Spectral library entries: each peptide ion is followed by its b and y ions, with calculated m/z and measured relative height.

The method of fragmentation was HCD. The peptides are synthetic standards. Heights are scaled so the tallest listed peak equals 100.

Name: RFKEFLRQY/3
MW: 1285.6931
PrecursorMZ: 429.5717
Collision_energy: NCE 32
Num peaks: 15
182.081 24 y_1+
281.161 39 b_4++
304.177 51 b_2+
310.140 5 y_2+
354.695 11 b_5++
432.272 65 b_3+
466.241 56 y_3+
489.288 31 b_7++
553.317 13 b_8++
561.314 31 b_4+
579.325 100 y_4+
708.383 10 b_5+
726.393 83 y_5+
821.467 3 b_6+
855.436 20 y_6+

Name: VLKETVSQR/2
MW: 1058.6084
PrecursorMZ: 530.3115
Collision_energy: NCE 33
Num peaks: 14
175.119 9 y_1+
213.160 9 b_2+
303.178 2 y_2+
341.255 2 b_3+
390.210 13 y_3+
424.235 72 y_7++
470.297 8 b_4+
480.777 23 y_8++
489.278 12 y_4+
571.345 2 b_5+
590.326 54 y_5+
719.368 100 y_6+
847.463 72 y_7+
960.547 7 y_8+

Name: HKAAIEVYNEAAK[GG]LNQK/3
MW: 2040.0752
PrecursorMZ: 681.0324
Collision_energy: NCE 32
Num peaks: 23
147.113 25 y_1+
266.161 33 b_2+
275.171 10 y_2+
325.685 20 b_6++
375.219 27 b_7++
389.214 57 y_3+
408.235 18 b_4+
456.751 11 b_8++
502.298 51 y_4+
513.772 19 b_9++
521.319 26 b_5+
578.293 22 b_10++
650.362 69 b_6+
744.436 57 y_5+
749.430 91 b_7+
815.473 87 y_6+
886.510 100 y_7+
912.494 31 b_8+
1015.553 41 y_8+
1026.537 22 b_9+
1129.596 56 y_9+
1292.659 21 y_10+
1297.654 11 b_12+